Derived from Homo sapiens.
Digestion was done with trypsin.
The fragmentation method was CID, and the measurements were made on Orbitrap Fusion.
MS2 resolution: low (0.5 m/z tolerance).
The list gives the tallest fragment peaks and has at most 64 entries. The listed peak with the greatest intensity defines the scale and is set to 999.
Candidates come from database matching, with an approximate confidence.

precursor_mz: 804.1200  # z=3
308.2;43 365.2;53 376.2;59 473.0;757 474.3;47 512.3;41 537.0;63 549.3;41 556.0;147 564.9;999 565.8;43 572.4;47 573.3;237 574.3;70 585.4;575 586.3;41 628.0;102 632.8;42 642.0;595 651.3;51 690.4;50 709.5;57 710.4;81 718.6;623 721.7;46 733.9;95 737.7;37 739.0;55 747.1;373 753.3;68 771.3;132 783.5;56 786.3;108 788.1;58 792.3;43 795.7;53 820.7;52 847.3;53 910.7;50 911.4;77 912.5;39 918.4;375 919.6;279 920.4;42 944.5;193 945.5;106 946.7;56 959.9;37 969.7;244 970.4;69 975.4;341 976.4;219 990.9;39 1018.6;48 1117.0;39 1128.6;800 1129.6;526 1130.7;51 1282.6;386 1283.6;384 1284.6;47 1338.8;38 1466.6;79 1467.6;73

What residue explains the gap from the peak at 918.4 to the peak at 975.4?
Peak-to-peak difference 57.0; matches glycine (G), residue mass 57.0.

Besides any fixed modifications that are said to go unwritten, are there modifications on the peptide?
Yes, as follows: a TMT 6/10/11-plex tag on the N-terminus and a TMT 6/10/11-plex tag on K18.

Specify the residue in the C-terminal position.
K, lysine.

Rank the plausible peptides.
(tmt)-EDVPTFGPPLPSPPVFQK(tmt)
Confidence: high, 99%
Alternative assignments: none found

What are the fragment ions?
376.2 y1 +K(tmt)
651.3 y3 +FQ
847.3 y5 +PV
944.5 y6 +P
473.0 y6²⁺
1128.6 y8 +PS
564.9 y8²⁺
1338.8 y10 +PL
718.6 y11²⁺ +P
747.1 y12²⁺ +G
474.3 b2 +(tmt)-ED
573.3 b3 +V
771.3 b5 +PT
918.4 b6 +F
975.4 b7 +G
585.4 b9²⁺ +PP
1282.6 b10 +L
642.0 b10²⁺
690.4 b11²⁺ +P
1466.6 b12 +S
733.9 b12²⁺
709.5 y11-H2O²⁺
710.4 y11-NH3²⁺
753.3 b5-H2O
632.8 b10-H2O²⁺
574.3 b3 isotope
945.5 y6 isotope
976.4 b7 isotope
1129.6 y8 isotope
1283.6 b10 isotope
1467.6 b12 isotope

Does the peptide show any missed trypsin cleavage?
It has none.

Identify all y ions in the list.
y1, y3, y5, y6, y8, y10, y11 and y12.

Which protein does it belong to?
Rap1 GTPase-activating protein 2 (RAP1GAP2, Q684P5), residues 407 to 424.

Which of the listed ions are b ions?
b2, b3, b5, b6, b7, b9, b10, b11 and b12.